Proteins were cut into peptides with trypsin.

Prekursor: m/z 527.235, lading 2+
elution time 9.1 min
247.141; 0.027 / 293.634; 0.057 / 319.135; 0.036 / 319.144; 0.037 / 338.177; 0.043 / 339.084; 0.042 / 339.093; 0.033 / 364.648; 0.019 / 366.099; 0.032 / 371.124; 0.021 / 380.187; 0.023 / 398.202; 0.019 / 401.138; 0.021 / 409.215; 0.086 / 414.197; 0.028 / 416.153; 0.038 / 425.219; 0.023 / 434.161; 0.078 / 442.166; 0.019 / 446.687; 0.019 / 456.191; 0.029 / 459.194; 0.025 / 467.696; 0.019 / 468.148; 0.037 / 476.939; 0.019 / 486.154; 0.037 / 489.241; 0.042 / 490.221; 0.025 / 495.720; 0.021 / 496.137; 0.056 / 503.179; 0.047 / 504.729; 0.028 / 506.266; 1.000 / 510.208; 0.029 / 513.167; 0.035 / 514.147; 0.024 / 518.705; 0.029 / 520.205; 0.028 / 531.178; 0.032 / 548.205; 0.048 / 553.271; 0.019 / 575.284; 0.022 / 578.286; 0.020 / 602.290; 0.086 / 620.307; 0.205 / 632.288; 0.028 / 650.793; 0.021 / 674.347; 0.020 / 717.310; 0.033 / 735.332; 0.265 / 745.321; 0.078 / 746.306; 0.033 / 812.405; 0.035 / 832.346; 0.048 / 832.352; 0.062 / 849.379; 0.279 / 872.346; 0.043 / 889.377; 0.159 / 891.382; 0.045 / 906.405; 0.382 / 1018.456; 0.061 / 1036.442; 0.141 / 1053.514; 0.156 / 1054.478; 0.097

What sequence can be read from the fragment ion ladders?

Precursor: m/z 527.235; charge: 2+; neutral mass: 1052.455 Da.

With water plus a proton (19.018) as the starting point, the y ladder from the C-terminus reads:
y2 338.177: +319.159 = a gap, perhaps R + Y
y3 409.215: +71.038 = A
y4 506.266: +97.051 = P
y5 620.307: +114.041 = N
y6 735.332: +115.025 = D
y7 849.379: +114.047 = N
y8 906.405: +57.026 = G
Delta (MH+ - last y): 147.06 = F

Start at 1.007 (a proton) and follow the b series from the N-terminus:
b ion 319.135: +318.128 = a gap, left open
b ion 434.161: +115.026 = D
b ion 548.205: +114.044 = N

The steps fix FGNDNPA(319.159 Da), where a mass stands for residues that they leave open.

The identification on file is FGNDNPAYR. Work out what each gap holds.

YR weighs 319.164, for the gap of 319.159.
Calculated mass 1052.468 Da; observed 1052.455 Da.

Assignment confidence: secure
Interpreted peaks: b(3) = 319.14, y(2) = 338.18, int GNDN = 401.14, y(3) = 409.22, b(4)-H2O = 416.15, b(4) = 434.16, y(4)-NH3 = 489.24, y(4) = 506.27, b(5)-NH3 = 531.18, b(5) = 548.21, y(5) = 620.31, y(6) = 735.33, y(7)-NH3 = 832.35, y(7) = 849.38, y(8)-NH3 = 889.38, y(8) = 906.41